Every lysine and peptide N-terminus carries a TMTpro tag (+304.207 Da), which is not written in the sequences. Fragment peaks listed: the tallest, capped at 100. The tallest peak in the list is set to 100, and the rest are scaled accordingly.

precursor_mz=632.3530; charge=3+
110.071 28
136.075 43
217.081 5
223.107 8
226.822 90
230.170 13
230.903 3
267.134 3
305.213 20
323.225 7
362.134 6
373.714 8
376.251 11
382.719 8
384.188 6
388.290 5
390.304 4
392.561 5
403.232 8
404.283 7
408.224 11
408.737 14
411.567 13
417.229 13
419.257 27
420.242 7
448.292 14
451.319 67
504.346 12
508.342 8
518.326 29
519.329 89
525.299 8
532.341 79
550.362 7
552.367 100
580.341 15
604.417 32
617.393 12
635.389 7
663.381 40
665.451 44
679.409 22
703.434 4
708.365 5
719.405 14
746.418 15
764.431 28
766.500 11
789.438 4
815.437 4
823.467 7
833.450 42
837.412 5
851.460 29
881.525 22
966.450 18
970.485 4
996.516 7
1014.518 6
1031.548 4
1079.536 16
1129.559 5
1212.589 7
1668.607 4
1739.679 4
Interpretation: NLMTSYDTLTK (0.99)
Modifications: only the fixed ones
Molecular formula: C71[13C]14H141N15[15N]4O26S
Calculated mass: 1894.0367 Da
Error: +0.3 ppm
Explained intensity: 51%
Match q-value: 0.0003
Identified fragments: 136.075 = Y immonium, 217.081 = internal DT, 305.213 = cleaved tag, 419.257 = b1, 451.319 = y1, 504.346 = a2, 532.341 = b2, 552.367 = y2, 635.389 = a3, 663.381 = b3, 665.451 = y3, 746.418 = b4-H2O, 764.431 = b4, 766.500 = y4, 823.467 = a5, 833.450 = b5-H2O, 851.460 = b5, 881.525 = y5, 996.516 = b6-H2O, 1014.518 = b6, 1129.559 = b7, 1212.589 = b8-H2O

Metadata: Protein cleavage by trypsin. Instrument: Orbitrap Fusion Lumos.